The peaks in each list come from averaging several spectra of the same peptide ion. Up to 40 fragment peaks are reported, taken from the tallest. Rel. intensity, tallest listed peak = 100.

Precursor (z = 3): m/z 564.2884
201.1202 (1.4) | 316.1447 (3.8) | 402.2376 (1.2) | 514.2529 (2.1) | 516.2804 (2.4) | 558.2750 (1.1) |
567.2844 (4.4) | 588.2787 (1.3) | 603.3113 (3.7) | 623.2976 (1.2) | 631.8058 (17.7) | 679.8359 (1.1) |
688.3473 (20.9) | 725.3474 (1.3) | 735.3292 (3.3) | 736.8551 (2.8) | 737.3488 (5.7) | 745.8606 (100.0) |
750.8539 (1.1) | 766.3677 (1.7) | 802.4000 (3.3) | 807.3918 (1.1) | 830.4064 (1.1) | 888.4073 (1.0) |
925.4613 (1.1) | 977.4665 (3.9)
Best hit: SLDIERPNYSNLNR
ID confidence: 99%
Formula: C71H115N23O25 | Share of listed intensity explained: 95% | Cleavages seen: 10 of 13 | Protein match: Tubulin alpha-3 chain (TUBA3, P22275) | Location: 216-229 | Species: Zea mays
Peaks accounted for: {"b2": 201.1202, "b3": 316.1447, "y3": 402.2376, "int(DIER)": 514.2529, "y4": 516.2804, "y9^2": 567.2844, "b10^2": 588.2787, "y5": 603.3113, "y10-NH3^2": 623.2976, "y10^2": 631.8058, "y11-NH3^2": 679.8359, "y11^2": 688.3473, "y12-H2O^2": 736.8551, "y12-NH3^2": 737.3488, "y12^2": 745.8606, "y6": 766.3677, "y13^2": 802.4000, "b8": 925.4613, "y8": 977.4665}

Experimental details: The sample derives from Zea mays. Peptides were fragmented with CID.